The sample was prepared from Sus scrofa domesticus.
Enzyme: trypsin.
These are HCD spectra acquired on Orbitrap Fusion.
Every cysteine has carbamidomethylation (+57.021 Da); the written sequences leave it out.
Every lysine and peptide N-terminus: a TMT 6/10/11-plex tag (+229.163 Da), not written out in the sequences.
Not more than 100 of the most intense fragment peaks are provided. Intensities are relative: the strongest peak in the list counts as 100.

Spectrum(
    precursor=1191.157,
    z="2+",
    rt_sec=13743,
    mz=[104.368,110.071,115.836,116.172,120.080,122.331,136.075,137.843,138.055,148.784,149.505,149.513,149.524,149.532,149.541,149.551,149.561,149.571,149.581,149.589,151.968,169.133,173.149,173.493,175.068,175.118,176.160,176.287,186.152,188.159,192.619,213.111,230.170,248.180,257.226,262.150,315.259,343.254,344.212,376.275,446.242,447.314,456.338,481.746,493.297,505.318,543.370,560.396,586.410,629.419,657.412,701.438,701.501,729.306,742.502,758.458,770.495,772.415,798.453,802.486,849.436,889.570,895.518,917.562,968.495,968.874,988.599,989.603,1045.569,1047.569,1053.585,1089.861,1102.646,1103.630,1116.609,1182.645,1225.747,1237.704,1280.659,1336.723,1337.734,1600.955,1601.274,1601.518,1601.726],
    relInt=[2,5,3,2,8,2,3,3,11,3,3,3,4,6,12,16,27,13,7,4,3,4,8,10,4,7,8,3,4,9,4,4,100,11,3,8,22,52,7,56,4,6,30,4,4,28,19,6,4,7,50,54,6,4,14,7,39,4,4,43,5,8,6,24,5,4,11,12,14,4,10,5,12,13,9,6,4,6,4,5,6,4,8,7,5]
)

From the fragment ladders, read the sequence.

Precursor: m/z 1191.157; charge: 2+; neutral mass: 2380.299 Da.

y series, read from the C-terminus, beginning at water plus a proton (19.018):
y1 376.275: +357.257 = K(+229.16)
y2 505.318: +129.043 = E
y4 701.438: +196.120 = a gap that may be P + V (this step gives no order)
y5 802.486: +101.048 = T
y 1045.569: +243.083 = a gap that may be D + Q, or E + N, or G + W (this step gives no order)
y 1116.609: +71.040 = A
MH+ minus the last y ion: 1264.70 = a stretch of undetermined residues

b ladder, read from the N-terminal end, beginning with a proton (1.007):
b1 343.254: +342.247 = L/I with the terminal +229.16
b2 456.338: +113.084 = L/I
b3 543.370: +87.032 = S
b4 657.412: +114.042 = N
b5 770.495: +113.083 = L/I
b6 917.562: +147.067 = F
b7 988.599: +71.037 = A
b8 1102.646: +114.047 = N

Between the cleavages of b 1102.646 and y 1116.609, by the precursor mass: 163.06 = Y

Reading, N- to C-terminus: LLSNLFANYA<gap 243.083>T<gap 196.120>EK (unresolved stretches are given as masses). Each L may be isoleucine.

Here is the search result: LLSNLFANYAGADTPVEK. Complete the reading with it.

GAD accounts for the 243.083 gap (calc. 243.086).
PV accounts for the 196.120 gap (calc. 196.121).
The whole peptide comes to 2380.304 Da, against 2380.299 measured.

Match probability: 0.99
Marked peaks: 120.080 Imm-F, 136.075 Imm-Y, 230.170 tag ion, 315.259 a1, 343.254 b1, 376.275 y1, 446.242 internal NLFA, 456.338 b2, 505.318 y2, 543.370 b3, 629.419 a4, 657.412 b4, 701.438 y4, 742.502 a5, 770.495 b5, 802.486 y5, 889.570 a6, 917.562 b6, 988.599 b7, 989.603 b7 iso1, 1045.569 y8, 1102.646 b8, 1116.609 y9, 1182.645 p-NH3^2